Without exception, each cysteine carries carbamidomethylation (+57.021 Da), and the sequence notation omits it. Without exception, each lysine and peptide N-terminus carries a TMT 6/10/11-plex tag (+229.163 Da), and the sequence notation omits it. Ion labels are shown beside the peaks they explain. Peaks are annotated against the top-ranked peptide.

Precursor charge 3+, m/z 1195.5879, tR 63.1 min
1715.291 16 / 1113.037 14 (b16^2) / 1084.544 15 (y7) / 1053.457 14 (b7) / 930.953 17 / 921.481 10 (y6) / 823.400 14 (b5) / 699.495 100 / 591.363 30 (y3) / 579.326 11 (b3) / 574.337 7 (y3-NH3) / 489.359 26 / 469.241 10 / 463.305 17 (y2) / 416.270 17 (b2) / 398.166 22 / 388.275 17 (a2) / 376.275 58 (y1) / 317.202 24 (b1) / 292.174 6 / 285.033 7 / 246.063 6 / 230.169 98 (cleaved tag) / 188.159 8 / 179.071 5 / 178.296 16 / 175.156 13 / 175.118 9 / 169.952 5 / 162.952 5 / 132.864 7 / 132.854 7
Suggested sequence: SVYEDDDNEATGNKIDYIYNTDQSK
Est. probability: 90%
Calculated monoisotopic mass: 3583.7411 Da | Error: +0.2 ppm | Bonds covered: 11 of 24 | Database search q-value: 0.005 | Order not shown by the fragments: E4-D5, N8-D16, Y17-I18, N20-D22

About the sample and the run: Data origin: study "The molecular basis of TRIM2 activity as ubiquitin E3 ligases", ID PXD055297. The study's record names Homo sapiens and Mus musculus. Lysis, reduction/alkylation, SP3 trypsin digestion, TMT isobaric labelling, pooling, offline high pH reversed-phase fractionation; nanoLC C18 with DDA on Orbitrap Fusion Lumos, positive mode. Sample details: method: TMT isobaric labelling, high pH reversed-phase fractionation, nanoLC-MS/MS DDA; fraction: fraction 10. The proteins underwent trypsin digestion. Method used for fragmentation: HCD.